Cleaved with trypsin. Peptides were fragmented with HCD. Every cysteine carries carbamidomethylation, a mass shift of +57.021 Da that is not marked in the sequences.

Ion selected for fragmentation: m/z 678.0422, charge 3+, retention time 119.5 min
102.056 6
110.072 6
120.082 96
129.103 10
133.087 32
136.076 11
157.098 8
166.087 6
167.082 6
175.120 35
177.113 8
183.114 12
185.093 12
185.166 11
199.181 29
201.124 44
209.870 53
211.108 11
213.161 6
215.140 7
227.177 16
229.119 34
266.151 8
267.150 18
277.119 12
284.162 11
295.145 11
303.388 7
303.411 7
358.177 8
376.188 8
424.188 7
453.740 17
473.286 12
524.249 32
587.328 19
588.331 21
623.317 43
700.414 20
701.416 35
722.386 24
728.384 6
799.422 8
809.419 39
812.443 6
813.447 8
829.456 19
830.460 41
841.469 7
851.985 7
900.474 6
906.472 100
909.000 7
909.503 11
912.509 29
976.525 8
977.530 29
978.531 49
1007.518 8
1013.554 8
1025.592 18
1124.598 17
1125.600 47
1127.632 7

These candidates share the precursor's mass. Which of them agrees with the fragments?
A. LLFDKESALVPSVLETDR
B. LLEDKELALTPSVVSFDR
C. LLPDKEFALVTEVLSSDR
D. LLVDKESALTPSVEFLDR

B: LLEDKELALTPSVVSFDR.

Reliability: near certain
Identified fragments: 906.472 is y(8), 120.082 is immonium F, 623.317 is y(5), 809.419 is y(7), 175.120 is y(1), 524.249 is y(4), 199.181 is a(2), 912.509 is b(8), 722.386 is y(6), 1025.592 is b(9), 453.740 is y(8)(2+), 227.177 is b(2), 185.093 is internal PS, 284.162 is internal PSV, 157.098 is internal PS-28, 266.151 is internal PSV-18, 1007.518 is y(9), 215.140 is internal LT, 841.469 is b(7), 102.056 is immonium E, 728.384 is b(6), 167.082 is internal PS-18